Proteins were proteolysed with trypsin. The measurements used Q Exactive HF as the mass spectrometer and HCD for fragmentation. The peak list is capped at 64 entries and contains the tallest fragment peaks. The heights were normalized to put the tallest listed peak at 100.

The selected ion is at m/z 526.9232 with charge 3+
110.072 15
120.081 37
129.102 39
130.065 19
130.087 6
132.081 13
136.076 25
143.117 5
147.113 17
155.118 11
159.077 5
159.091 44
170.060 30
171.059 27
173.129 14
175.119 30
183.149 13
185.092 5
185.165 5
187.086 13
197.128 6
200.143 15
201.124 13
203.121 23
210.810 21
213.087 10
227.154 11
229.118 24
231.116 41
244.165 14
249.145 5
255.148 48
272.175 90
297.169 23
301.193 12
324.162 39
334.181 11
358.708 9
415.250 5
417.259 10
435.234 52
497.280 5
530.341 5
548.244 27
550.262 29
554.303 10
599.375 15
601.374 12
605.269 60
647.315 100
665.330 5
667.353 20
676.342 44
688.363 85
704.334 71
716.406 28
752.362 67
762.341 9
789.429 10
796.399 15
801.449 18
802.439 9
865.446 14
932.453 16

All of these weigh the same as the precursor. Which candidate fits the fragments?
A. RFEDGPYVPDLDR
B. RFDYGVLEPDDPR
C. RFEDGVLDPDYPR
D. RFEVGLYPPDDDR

C, namely RFEDGVLDPDYPR.

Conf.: 99%
Ions assigned: 120.081 -> Imm-F; 136.076 -> Imm-Y; 175.119 -> y1; 185.092 -> internal DP-CO; 201.124 -> internal LD-CO; 213.087 -> internal DP; 229.118 -> internal LD; 255.148 -> y2-NH3; 272.175 -> y2; 324.162 -> y5^2; 435.234 -> y3; 548.244 -> b4; 550.262 -> y4; 605.269 -> b5; 647.315 -> y5; 676.342 -> a6; 704.334 -> b6; 762.341 -> y6; 932.453 -> b8